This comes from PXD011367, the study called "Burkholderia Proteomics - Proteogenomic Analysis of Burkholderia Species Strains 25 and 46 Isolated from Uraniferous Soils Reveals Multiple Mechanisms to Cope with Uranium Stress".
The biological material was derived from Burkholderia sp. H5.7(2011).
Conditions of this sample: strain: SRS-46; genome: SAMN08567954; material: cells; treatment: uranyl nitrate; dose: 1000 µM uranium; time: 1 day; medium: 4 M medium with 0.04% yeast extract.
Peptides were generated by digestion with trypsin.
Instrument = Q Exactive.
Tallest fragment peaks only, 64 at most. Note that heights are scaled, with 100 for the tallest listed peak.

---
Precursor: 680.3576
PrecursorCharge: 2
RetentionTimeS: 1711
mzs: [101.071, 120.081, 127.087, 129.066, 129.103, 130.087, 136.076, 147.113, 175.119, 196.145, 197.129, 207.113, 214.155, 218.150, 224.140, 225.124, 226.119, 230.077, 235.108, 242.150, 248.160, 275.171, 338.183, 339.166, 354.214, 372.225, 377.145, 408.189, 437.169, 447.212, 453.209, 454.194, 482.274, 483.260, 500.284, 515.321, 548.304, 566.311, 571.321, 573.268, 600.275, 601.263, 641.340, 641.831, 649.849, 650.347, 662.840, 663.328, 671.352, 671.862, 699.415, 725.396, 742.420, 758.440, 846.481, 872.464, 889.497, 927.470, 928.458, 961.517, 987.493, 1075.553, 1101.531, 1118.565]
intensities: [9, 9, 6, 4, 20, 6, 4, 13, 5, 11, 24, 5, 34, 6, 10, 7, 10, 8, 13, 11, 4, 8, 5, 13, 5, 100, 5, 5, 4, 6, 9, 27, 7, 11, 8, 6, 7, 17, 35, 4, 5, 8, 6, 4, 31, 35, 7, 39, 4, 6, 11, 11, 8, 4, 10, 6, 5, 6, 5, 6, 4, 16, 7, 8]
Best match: QLNDFK(carb)AQPGAK (90%)
PTMs: carbamylation on K6 | Error: +4.7 ppm | Intensity explained: 58% | Bonds covered: 9 of 11 | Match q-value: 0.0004 | Observed mass: 1358.701 Da | Order not fixed by the main ion series: Q1-L2, N3-D4
Peak identities:
y1 147.113
y2 218.150
y3 275.171
y4 372.225
y5 500.284
y6 571.321
y7 742.420
y8 889.497
y10 1118.565
b2 242.150
y1-H2O 129.103
y1-NH3 130.087
y4-H2O 354.214
y5-NH3 483.260
y7-NH3 725.396
y8-NH3 872.464
y9-NH3 987.493
y10-NH3 1101.531
b2-H2O 224.140
b2-NH3 225.124
b3-H2O 338.183
b3-NH3 339.166
b4-H2O 453.209
b4-NH3 454.194
b5-H2O 600.275
b5-NH3 601.263
a1 101.071
a2 214.155
prec-H2O²⁺ 671.352
int. GA 129.066
int. QP 226.119
int. ND 230.077
int. NDF 377.145
F immonium 120.081